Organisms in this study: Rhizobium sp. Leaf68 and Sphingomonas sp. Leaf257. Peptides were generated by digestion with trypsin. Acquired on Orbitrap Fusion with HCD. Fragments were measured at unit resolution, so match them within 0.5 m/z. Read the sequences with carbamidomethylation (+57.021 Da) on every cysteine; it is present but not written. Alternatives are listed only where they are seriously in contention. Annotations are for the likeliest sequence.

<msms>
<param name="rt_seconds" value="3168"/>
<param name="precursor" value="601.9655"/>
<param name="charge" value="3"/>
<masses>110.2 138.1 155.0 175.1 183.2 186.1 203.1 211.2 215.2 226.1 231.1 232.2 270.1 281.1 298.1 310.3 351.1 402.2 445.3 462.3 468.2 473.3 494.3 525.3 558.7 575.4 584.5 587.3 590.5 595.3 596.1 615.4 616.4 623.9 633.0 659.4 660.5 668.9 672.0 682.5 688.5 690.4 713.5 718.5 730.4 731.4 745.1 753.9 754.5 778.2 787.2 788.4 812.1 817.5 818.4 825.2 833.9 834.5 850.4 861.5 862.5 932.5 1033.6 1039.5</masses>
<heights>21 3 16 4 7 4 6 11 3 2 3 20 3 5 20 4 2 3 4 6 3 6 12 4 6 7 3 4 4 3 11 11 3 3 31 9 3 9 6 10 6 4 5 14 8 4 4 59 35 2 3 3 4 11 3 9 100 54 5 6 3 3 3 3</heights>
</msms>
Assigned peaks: 175.1: y(1) +R | 232.2: y(2) +G | 462.3: y(4) +TE | 575.4: y(5) +L | 688.5: y(6) +L | 817.5: y(7) +E | 932.5: y(8) +D | 1033.6: y(9) +T | 595.3: y(10)^2+ +R | 668.9: y(11)^2+ +F | 718.5: y(12)^2+ +V | 753.9: y(13)^2+ +A | 833.9: y(14)^2+ +C | 298.1: b(2) +HC | 468.2: b(4) +AV | 494.3: b(8)^2+ | 672.0: b(11)^2+ +ELL | 787.2: b(13)^2+ +TE | 215.2: y(2)-NH3 | 825.2: y(14)-H2O^2+ | 351.1: b(3)-H2O | 270.1: a(2) | 615.4: b(5) or b(10)^2+ | 596.1: precursor-H2O^3+ | 110.2: immonium H | 818.4: y(7) isotope
Call: HCAVFRTDELLTEGR (confidence 0.99)
Mods: only the fixed ones; Formula: C76H122N24O25S; Theoretical neutral mass: 1802.8734 Da; Mass error: +0.7 ppm; Bond coverage: 13 of 14; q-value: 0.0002; Precursor neutral mass: 1802.875 Da; Residues whose order the peaks leave open: T12-E13